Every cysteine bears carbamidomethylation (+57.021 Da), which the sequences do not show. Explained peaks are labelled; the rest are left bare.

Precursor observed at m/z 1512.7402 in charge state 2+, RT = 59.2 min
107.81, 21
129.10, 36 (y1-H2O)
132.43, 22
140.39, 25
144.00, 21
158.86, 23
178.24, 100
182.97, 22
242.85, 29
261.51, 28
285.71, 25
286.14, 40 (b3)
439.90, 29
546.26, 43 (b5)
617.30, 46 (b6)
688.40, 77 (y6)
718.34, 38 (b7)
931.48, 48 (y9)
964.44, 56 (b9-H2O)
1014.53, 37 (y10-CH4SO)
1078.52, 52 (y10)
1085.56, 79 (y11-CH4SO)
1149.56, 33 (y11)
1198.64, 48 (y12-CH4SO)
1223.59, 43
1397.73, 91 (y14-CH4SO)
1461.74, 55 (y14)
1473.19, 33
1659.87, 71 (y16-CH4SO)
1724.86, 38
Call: DLGLM[+15.9949]ATTYGYVYVAQIAM[+15.9949]GADQAQTLK (90%)
Modifications: oxidation on M5 and oxidation on M19; Chemical formula: C133H210N32O44S2; Theoretical neutral mass: 3023.4620 Da; Precursor error: +1.3 ppm; Intensity explained: 65%; Bond coverage: 9 of 27; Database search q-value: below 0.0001; Measured neutral mass: 3023.466 Da; Order not fixed by the main ion series: D1-G3, L4-M5, T8-V14, A15-I17, G20-D22, Q23-K28

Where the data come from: Derived from Prevotella intermedia ATCC 25611 = DSM 20706. Recorded for this sample: strain: ATCC 25611; medium: brain-heart infusion and tryptic soy broth with hemin, vitamin K and cysteine; time: 24 h growth. The digest was prepared with trypsin. The instrument in this experiment was Orbitrap Fusion Lumos.